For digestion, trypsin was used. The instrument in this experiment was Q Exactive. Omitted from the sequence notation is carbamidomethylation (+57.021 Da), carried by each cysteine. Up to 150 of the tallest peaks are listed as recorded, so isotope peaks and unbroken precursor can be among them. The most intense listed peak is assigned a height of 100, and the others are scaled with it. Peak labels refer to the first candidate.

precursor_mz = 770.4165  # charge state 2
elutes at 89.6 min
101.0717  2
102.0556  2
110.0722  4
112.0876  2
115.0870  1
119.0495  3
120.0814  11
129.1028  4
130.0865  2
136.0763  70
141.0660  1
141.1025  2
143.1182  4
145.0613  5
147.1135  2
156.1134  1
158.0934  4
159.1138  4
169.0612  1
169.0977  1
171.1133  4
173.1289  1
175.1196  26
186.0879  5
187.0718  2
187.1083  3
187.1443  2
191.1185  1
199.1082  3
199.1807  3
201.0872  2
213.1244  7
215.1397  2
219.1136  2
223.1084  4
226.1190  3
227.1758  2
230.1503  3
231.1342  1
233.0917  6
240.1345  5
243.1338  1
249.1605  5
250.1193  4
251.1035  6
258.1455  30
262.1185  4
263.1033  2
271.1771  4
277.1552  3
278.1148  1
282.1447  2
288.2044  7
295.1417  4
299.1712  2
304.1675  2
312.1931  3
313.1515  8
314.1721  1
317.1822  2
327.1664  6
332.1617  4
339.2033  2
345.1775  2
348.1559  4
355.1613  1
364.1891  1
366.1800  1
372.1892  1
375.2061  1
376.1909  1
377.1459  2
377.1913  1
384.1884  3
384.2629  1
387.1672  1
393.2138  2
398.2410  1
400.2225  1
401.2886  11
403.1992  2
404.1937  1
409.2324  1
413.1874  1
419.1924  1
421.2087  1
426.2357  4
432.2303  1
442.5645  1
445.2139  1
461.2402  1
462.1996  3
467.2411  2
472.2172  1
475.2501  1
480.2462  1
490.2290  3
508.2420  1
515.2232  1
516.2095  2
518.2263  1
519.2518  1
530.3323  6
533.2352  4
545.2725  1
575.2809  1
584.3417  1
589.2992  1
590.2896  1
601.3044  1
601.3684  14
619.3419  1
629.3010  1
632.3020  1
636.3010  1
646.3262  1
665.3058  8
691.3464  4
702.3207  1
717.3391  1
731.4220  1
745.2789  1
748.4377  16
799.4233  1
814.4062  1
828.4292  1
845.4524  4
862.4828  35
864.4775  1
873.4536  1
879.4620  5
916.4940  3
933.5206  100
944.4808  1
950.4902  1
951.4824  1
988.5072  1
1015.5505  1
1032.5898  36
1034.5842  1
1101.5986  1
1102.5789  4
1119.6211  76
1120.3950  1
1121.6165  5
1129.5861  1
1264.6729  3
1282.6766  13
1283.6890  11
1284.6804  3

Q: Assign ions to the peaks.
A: 175.1196 -> y1 +R, 288.2044 -> y2 +I, 401.2886 -> y3 +I, 530.3323 -> y4 +E, 601.3684 -> y5 +A, 748.4377 -> y6 +F, 862.4828 -> y7 +N, 933.5206 -> y8 +A, 1032.5898 -> y9 +V, 1119.6211 -> y10 +S, 1282.6766 -> y11 +Y, 145.0613 -> b2 +SG, 258.1455 -> b3 +L, 421.2087 -> b4 +Y, 508.2420 -> b5 +S, 158.0934 -> y1-NH3, 271.1771 -> y2-NH3, 384.2629 -> y3-NH3, 584.3417 -> y5-NH3, 845.4524 -> y7-NH3, 916.4940 -> y8-NH3, 1264.6729 -> y11-H2O, 240.1345 -> b3-H2O, 403.1992 -> b4-H2O, 490.2290 -> b5-H2O, 589.2992 -> b6-H2O, 230.1503 -> a3, 393.2138 -> a4, 480.2462 -> a5, 143.1182 -> int(GL-CO), 159.1138 -> int(SV-CO), 169.0977 -> int(SV-H2O), 171.1133 -> int(GL), 186.0879 -> int(AN), 187.1083 -> int(SV), 191.1185 -> int(FA-CO), 199.1807 -> int(II-CO), 201.0872 -> int(AE), 215.1397 -> int(EI-CO), 219.1136 -> int(FA), 223.1084 -> int(YS-CO), 227.1758 -> int(II), 233.0917 -> int(YS-H2O), 243.1338 -> int(EI), 249.1605 -> int(LY-CO), 251.1035 -> int(YS), 262.1185 -> int(NF), 277.1552 -> int(LY), 314.1721 -> int(AEI), 348.1559 -> int(FAE), 364.1891 -> int(LYS), 372.1892 -> int(SVAN), 404.1937 -> int(ANFA), 461.2402 -> int(FAEI), 462.1996 -> int(NFAE), 102.0556 -> immonium E, 112.0876 -> immonium R-NH3, 120.0814 -> immonium F, 136.0763 -> immonium Y, 1283.6890 -> y11 isotope

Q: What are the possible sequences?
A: SGLYSVANFAEIIR
Confidence: 99%

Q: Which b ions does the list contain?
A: b2, b3, b4 and b5.

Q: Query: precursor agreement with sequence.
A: The error is +5.9 ppm relative to the theoretical m/z of 770.4119.